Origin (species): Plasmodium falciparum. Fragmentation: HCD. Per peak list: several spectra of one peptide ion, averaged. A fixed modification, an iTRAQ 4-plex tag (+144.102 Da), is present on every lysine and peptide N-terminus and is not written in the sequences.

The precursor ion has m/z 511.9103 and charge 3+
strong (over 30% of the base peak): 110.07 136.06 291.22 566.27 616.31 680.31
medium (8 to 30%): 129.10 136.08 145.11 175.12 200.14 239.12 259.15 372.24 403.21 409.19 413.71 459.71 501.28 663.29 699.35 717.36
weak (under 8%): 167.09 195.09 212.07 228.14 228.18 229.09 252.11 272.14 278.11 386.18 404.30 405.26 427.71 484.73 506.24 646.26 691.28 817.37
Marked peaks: 110.07 = imm(H), 136.08 = imm(Y), 145.11 = tag ion, 175.12 = y1, 229.09 = int(NN), 239.12 = int(TH), 252.11 = int(HN), 259.15 = b1, 272.14 = y2-NH3, 278.11 = int(NY), 372.24 = b2, 386.18 = y3-NH3, 403.21 = y3, 409.19 = y6(2+), 427.71 = b6(2+), 459.71 = y7(2+), 484.73 = b7(2+), 501.28 = b3, 506.24 = precursor-NH3(3+), 566.27 = y4, 616.31 = b4, 663.29 = y5-NH3, 680.31 = y5, 699.35 = b5-H2O, 717.36 = b5, 817.37 = y6
Assignment: NLEDTHNYNNR (confidence 99%)
Modifications: only the fixed ones | Explained intensity: 71% | Bonds covered: 9 of 10